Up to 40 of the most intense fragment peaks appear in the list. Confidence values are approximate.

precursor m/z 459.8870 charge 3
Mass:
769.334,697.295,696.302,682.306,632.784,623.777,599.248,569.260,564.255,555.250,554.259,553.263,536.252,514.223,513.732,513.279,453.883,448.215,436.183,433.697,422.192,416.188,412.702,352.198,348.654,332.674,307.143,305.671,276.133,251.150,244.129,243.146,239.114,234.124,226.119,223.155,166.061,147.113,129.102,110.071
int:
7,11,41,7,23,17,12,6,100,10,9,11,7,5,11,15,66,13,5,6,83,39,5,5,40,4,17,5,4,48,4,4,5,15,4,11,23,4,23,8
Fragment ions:
mz,ion
564.255,y9^2
422.192,y10^3
453.883,precursor-18^3
251.150,b2
696.302,y5
348.654,y5^2
129.102,y1-18
632.784,y10^2
307.143,y2
623.777,y10-18^2
599.248,y4
223.155,a2
513.732,y8^2
555.250,y9-18^2
554.259,b5
110.071,imm(H)
352.198,b3
436.183,y3
239.114,internal HT
412.702,y6^2
147.113,y1
332.674,b6-18^2
244.129,internal DK
Suggested sequence: IHTSDKPYEC[+57.0215]K - almost certain
Calculated mass: 1376.6395 Da
Mass error: -0.2 ppm
Explained intensity: 75%
Bond coverage: 9 of 10

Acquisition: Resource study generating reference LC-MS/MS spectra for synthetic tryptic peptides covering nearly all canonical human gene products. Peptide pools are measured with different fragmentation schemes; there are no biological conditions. Experimental condition: run type: standard. Fragmented using HCD. Sample: chemically synthesised peptides.